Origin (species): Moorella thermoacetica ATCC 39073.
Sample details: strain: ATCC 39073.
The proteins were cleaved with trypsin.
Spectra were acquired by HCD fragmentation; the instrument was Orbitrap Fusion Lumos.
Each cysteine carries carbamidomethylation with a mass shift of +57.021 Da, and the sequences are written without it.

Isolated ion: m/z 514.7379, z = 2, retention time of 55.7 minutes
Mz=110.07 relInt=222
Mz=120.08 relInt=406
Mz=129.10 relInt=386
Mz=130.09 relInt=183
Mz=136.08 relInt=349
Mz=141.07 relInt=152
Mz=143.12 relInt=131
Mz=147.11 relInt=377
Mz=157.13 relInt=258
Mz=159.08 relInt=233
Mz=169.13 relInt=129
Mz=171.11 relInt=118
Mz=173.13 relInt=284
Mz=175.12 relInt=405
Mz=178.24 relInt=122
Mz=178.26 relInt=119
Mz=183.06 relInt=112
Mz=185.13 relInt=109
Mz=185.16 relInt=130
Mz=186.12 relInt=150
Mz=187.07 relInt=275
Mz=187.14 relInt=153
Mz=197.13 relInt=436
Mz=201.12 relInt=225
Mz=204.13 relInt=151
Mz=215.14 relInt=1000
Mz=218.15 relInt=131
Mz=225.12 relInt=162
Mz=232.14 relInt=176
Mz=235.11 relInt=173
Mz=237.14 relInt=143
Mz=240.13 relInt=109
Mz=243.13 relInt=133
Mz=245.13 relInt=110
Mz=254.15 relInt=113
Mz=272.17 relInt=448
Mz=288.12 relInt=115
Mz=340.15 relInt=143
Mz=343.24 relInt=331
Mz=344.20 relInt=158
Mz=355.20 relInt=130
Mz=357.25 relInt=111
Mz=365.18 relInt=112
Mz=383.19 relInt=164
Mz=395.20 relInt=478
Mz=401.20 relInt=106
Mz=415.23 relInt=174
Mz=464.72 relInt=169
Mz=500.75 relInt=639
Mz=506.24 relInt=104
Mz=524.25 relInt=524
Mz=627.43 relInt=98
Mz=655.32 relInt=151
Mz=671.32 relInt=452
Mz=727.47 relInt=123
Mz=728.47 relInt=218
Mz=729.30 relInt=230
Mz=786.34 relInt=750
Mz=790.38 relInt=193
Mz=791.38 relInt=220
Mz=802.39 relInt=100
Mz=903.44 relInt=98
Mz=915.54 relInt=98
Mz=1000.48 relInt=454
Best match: ELDFEYGR
Probability correct: 0.99
Modified residues: none; Calculated monoisotopic mass: 1027.4611 Da; Matched intensity: 34%; Backbone bonds with an ion: 6 of 7; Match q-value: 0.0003; Precursor neutral mass: 1027.461 Da
Peak labels: 175.12 -> y1 | 232.14 -> y2 | 395.20 -> y3 | 524.25 -> y4 | 671.32 -> y5 | 786.34 -> y6 | 243.13 -> b2 | 506.24 -> y4-H2O | 225.12 -> b2-H2O | 340.15 -> b3-H2O | 215.14 -> a2 | 120.08 -> immonium F | 136.08 -> immonium Y
Probable co-eluting peptide: GEVTGVPTFHDLDR, 3+, precursor 514.92. Ions: 187.07 -> b2 | 655.32 -> y5 | 802.39 -> y6 | 903.44 -> y7 | 1000.48 -> y8